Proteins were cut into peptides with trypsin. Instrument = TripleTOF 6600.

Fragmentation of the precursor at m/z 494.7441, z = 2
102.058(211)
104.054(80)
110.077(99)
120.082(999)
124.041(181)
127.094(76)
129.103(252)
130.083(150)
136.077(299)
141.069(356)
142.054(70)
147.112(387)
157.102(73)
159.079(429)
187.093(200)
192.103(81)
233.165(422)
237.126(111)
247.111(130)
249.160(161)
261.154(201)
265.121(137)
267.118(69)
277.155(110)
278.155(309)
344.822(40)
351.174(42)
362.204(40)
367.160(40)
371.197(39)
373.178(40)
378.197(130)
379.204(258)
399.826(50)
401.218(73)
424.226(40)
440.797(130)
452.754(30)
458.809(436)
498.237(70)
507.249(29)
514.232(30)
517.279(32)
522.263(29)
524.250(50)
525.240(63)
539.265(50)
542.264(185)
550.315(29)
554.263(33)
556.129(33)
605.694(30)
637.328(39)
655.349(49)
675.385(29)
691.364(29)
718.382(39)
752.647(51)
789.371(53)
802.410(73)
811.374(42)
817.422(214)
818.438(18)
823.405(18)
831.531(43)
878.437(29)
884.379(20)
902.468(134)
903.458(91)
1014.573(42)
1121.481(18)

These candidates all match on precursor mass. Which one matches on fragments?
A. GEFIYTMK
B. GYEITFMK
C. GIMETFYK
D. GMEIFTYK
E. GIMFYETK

Option: A; peptide: GEFIYTMK. Matching the b and y ions to the spectrum gives 6 for A, 2 for B, 1 for C, 1 for D and 1 for E.

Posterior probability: 0.99
Marked peaks: 147.112 [y1] | 278.155 [y2] | 379.204 [y3] | 542.264 [y4] | 655.349 [y5] | 802.410 [y6] | 129.103 [y1-H2O] | 524.250 [y4-H2O] | 525.240 [y4-NH3] | 637.328 [y5-H2O] | 159.079 [a2] | 424.226 [int FIY] | 104.054 [imm M] | 120.082 [imm F] | 136.077 [imm Y]